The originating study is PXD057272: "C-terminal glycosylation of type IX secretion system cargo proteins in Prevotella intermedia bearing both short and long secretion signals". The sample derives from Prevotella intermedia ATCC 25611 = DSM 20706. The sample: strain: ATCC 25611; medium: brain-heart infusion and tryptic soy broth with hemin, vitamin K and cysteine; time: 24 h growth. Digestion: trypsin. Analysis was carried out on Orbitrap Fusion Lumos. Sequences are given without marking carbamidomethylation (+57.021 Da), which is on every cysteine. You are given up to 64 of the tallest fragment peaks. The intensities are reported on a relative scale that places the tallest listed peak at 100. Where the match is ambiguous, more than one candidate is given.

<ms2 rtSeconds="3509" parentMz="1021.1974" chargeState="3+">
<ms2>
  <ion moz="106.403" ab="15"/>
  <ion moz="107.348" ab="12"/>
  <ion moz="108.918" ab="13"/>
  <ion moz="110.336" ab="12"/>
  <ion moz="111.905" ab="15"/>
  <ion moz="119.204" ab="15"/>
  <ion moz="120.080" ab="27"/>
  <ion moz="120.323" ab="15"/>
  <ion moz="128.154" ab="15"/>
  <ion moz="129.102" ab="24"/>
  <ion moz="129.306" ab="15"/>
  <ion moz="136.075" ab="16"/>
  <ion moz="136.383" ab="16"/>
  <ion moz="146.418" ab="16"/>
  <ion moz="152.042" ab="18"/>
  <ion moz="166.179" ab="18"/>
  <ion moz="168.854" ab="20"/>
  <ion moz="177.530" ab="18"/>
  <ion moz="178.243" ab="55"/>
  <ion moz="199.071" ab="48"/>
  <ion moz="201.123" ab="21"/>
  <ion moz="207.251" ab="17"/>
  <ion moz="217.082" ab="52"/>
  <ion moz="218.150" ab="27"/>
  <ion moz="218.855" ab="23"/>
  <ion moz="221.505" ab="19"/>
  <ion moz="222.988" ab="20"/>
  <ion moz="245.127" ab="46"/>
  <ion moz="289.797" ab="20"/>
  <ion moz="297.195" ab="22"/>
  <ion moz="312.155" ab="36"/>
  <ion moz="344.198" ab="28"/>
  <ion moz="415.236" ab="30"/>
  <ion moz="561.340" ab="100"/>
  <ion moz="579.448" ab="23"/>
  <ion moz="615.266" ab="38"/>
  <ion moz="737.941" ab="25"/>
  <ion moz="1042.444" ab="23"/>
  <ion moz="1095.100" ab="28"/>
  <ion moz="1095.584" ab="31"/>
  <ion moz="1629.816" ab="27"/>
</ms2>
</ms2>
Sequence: ESISDTQLLFINFGDKETSYVLPFVAK
Confidence: 60%
Precursor neutral mass: 3060.570 Da
Explained peaks: imm F = 120.080 | y1-H2O = 129.102 | imm Y = 136.075 | b2-H2O = 199.071 | y2-NH3 = 201.123 | b2 = 217.082 | y2 = 218.150 | b3-H2O = 312.155 | int(PFV) = 344.198 | int(PFVA) = 415.236 | y5 = 561.340 | b6-H2O = 615.266